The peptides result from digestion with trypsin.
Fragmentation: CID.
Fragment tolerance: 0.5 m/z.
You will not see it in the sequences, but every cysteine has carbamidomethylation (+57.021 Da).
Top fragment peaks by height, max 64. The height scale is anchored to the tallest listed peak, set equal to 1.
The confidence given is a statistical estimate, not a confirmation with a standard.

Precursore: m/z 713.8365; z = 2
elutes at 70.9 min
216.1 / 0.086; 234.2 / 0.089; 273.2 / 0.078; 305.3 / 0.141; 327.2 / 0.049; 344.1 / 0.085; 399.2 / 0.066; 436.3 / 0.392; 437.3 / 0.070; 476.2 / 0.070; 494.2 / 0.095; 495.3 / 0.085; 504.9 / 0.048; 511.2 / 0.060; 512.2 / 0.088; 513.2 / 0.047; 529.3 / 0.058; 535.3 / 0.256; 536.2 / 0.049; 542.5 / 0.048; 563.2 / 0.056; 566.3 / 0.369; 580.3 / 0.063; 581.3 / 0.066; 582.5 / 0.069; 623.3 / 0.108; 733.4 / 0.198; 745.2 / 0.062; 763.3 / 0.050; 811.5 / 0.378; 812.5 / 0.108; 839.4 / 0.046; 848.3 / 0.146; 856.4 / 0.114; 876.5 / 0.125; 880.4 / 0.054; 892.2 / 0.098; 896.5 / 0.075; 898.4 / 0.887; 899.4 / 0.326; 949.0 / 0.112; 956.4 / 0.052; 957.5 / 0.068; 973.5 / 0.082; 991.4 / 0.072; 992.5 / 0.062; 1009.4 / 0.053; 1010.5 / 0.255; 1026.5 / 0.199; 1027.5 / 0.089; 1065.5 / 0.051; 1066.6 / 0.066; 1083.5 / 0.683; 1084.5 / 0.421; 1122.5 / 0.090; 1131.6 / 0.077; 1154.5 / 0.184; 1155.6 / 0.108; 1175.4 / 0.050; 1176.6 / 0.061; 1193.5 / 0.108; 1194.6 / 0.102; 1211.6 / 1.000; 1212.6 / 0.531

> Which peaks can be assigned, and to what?
234.2 y_2 +SK
305.3 y_3 +A
436.3 y_4 +M
535.3 y_5 +V
811.5 y_7 +FE
898.4 y_8 +S
1026.5 y_9 +Q
1083.5 y_10 +G
542.5 y_10++
1154.5 y_11 +A
1211.6 y_12 +G
216.1 b_2 +SQ
273.2 b_3 +G
344.1 b_4 +A
529.3 b_6 +GQ
763.3 b_8 +SF
991.4 b_10 +EV
1122.5 b_11 +M
1193.5 b_12 +A
880.4 y_8-H2O
1009.4 y_9-NH3
1065.5 y_10-H2O
327.2 b_4-NH3
511.2 b_6-H2O
512.2 b_6-NH3
745.2 b_8-H2O
973.5 b_10-H2O
1175.4 b_12-H2O
1176.6 b_12-NH3
437.3 y_4 M+1
536.2 y_5 M+1
812.5 y_7 M+1
899.4 y_8 M+1
1027.5 y_9 M+1
1084.5 y_10 M+1
1155.6 y_11 M+1
1212.6 y_12 M+1

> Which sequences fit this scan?
SQGAGQSFEVMASK - 0.99

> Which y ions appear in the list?
y2, y3, y4, y5, y7, y8, y9, y10, y11 and y12.